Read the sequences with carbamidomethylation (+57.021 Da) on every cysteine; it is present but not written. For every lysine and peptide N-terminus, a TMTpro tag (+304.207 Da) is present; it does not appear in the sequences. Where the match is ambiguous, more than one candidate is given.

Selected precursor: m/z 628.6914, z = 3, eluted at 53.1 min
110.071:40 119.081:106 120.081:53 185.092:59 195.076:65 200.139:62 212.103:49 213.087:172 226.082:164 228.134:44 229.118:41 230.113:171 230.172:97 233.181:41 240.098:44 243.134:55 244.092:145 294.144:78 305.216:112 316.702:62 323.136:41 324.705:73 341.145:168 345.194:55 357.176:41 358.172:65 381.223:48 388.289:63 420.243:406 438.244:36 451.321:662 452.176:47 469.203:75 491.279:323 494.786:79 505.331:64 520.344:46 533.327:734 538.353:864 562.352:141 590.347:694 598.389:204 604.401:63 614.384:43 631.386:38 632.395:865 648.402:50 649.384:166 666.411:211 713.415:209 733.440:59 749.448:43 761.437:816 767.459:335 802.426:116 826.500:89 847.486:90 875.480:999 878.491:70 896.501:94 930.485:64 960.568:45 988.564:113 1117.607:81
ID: DIVENLETQSK (confidence 0.99)
Modifications: only the fixed ones
Elemental formula: C69[13C]14H140N16[15N]4O28
Bond coverage: 10 of 10
Observed mass: 1883.052 Da
Marked peaks: b5 875.480, b3 632.395, y2 538.353, b4 761.437, b2 533.327, y1 451.321, b1 420.243, y4 767.459, y3 666.411, int(TQ) 230.113, y3-NH3 649.384, int(EN-H2O) 226.082, int(EN) 244.092, b6 988.564, intact tag 305.216, y5 896.501, a5 847.486, b7 1117.607, y3-H2O++ 324.705, y5-H2O 878.491, a2 505.331, a3 604.401, int(NL-CO) 200.139, a4 733.440, int(LE) 243.134, y3-H2O 648.402, int(TQ-H2O) 212.103, y2-H2O 520.344, a6 960.568, int(NL) 228.134, b3-H2O 614.384, y4-H2O 749.448, int(ENL) 357.176, int(VE) 229.118
Probable second peptide in the scan: DAVPDQQLDFK, charge 3, m/z 628.68; its peaks: b2 491.279, b3 590.347, y2 598.389, y3 713.415, b5 802.426, y4 826.500, b6 930.485

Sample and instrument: Origin (species): Homo sapiens. Sample conditions: material: cells. The peptides come from proteins digested with trypsin. Which fragmentation method? HCD.